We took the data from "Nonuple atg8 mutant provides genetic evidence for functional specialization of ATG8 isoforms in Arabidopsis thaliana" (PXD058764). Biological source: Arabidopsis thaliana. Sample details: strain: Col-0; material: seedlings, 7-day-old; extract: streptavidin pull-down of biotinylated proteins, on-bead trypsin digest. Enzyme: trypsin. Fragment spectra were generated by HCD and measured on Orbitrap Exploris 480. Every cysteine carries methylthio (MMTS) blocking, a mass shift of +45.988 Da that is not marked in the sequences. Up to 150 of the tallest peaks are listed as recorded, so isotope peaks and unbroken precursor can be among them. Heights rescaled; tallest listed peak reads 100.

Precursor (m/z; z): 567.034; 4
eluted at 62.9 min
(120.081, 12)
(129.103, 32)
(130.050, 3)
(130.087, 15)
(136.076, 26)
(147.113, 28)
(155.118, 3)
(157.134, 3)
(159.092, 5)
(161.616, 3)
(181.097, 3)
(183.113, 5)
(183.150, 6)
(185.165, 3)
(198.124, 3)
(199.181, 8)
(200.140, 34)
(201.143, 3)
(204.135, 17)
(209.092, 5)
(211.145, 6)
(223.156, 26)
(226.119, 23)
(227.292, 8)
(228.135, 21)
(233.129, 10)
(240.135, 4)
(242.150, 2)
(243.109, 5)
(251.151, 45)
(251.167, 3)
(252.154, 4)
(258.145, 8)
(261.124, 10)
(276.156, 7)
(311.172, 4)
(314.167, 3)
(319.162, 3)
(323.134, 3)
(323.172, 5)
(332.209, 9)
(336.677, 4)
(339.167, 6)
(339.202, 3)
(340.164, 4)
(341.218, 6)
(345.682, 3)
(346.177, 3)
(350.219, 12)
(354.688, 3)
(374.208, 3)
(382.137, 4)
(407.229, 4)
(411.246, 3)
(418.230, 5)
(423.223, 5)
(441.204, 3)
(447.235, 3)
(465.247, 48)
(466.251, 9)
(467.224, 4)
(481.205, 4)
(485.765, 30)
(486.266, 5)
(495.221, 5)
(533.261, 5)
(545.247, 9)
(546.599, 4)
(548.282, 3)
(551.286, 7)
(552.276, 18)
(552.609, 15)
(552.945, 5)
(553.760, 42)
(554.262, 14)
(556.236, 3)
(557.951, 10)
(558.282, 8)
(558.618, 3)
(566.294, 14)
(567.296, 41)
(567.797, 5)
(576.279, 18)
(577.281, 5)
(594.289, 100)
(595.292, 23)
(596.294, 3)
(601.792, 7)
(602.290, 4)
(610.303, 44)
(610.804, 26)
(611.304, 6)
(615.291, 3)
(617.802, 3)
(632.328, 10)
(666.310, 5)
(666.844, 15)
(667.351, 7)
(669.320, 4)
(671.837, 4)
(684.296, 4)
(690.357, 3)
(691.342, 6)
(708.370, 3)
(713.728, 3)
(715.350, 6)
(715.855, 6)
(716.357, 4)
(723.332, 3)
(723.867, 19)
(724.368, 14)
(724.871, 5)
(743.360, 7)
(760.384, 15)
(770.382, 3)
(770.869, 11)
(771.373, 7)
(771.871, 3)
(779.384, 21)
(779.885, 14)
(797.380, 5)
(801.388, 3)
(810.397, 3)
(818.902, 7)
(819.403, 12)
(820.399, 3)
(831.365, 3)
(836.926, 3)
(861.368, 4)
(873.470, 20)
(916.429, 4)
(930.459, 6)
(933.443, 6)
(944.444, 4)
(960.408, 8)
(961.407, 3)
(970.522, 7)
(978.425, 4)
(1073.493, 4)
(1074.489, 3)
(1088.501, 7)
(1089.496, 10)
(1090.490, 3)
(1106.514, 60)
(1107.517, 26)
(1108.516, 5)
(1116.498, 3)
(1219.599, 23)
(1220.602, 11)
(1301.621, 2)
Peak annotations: 147.113 = y1 +K; 204.135 = y2 +G; 319.162 = y3 +D; 933.443 = y8; 467.224 = y8^2; 818.902 = y14^2; 242.150 = b2 +QL; 341.218 = b3 +V; 666.844 = b12^2; 129.103 = y1-H2O; 130.087 = y1-NH3; 810.397 = y14-NH3^2; 944.444 = b9-H2O; 770.382 = b14-H2O^2; 120.081 = F immonium; 667.351 = b12^2+i; 819.403 = y14^2+i
Leading candidate: QLVNSSFADLQ[+0.9840]KPQM[+15.9949]ELDGK
Probability: 0.35
Alternative assignments: QLVNSSFADLQKPQM[+15.9949]ELDGK selected as M+1 [0.05]
A deamidated peptide is hard to tell from a heavier isotope of the unmodified one.